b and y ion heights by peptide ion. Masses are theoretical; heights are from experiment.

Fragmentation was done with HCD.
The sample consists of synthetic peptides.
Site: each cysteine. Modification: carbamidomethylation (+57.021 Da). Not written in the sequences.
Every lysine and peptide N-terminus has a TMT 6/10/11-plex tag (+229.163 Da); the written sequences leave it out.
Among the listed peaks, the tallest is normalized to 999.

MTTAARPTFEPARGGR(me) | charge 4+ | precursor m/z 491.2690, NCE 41
189.135 200 y1
230.143 30 y4^2
246.156 70 y2
265.662 20 y5^2
303.178 220 y3
314.188 999 y6^2
361.211 140 b1
367.865 30 y10^3
378.709 20 y7^2
431.244 170 b6^2
452.243 110 y8^2
459.279 20 y4
462.258 140 b2
467.257 30 y13^3
479.771 20 b7^2
502.767 180 y9^2
530.295 210 b8^2
534.622 80 y15^3
551.294 629 y10^2
563.306 240 b3
603.829 160 b9^2
627.369 80 y6
634.343 280 b4
668.350 260 b10^2
700.381 50 y13^2
705.380 130 b5
716.876 40 b11^2
887.467 20 b15^2

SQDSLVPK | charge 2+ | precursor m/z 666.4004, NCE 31
317.202 60 b1
376.276 70 y1
445.261 50 b2
473.328 999 y2
560.288 480 b3
572.397 120 y3
647.320 100 b4
685.481 50 y4
760.404 280 b5
772.513 340 y5
859.472 709 b6
887.540 40 y6
1015.599 50 y7

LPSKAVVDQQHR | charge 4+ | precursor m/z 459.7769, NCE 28
156.593 23 y2^2
175.119 103 y1
284.651 46 y4^2
312.178 115 y2
318.170 34 y8^3
342.165 69 y5^2
343.254 69 b1
391.699 69 y6^2
440.236 126 y3
441.233 34 y7^2
442.802 586 b4^2
478.321 999 b5^2
498.618 23 y11^3
527.855 700 b6^2
568.295 126 y4
577.389 126 b7^2
634.903 207 b8^2
683.322 218 y5
698.932 34 b9^2
762.961 23 b10^2
782.390 103 y6

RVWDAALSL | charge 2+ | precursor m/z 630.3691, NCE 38
132.102 170 y1
219.134 490 y2
332.218 20 y3
386.271 50 b1
393.727 889 b4^2
429.245 450 b5^2
464.764 999 b6^2
485.340 20 b2
521.306 549 b7^2
564.822 240 b8^2
671.419 20 b3
786.446 190 b4
857.483 130 b5
928.520 380 b6
1041.604 100 b7
1128.636 20 b8

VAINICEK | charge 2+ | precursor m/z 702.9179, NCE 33
329.239 999 b1
376.276 460 y1
400.276 879 b2
505.318 160 y2
513.360 470 b3
627.403 360 b4
665.349 430 y3
740.487 200 b5
778.433 160 y4
892.476 320 y5
900.517 50 b6
1005.560 160 y6
1029.560 70 b7
1076.597 340 y7

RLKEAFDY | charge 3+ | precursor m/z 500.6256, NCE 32
182.081 999 y1
193.639 167 b1^2
297.108 832 y2
493.332 333 b4^2
528.850 500 b5^2
602.384 500 b6^2
659.898 999 b7^2